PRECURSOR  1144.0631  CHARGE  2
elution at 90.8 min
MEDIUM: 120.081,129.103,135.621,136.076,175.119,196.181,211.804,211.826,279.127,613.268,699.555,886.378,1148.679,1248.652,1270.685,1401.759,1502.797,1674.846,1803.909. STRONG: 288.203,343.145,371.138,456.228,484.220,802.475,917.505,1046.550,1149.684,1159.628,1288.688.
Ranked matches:
- C(cam)N(-nh3)LIEGDTIELEDASIKDIR | 0.75
Neutral mass: 2286.112 Da
Annotated peaks: y1 (175.12), y2 (288.20), a3 (343.15), b3 (371.14), a4 (456.23), b4 (484.22), b5 (613.27), y7 (802.48), b8 (886.38), y8 (917.51), y9 (1046.55), y10 (1159.63), y11-H2O (1270.69), y11 (1288.69), y12 (1401.76), y13 (1502.80), y15 (1674.85), y16 (1803.91)

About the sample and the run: Organism(s): Clostridioides difficile 630. Sample conditions: strain: 630; material: spores; extract: total spore proteins, urea 8 M. The enzyme used for digestion was trypsin. For these measurements the instrument was Q Exactive HF and fragmentation was done by HCD.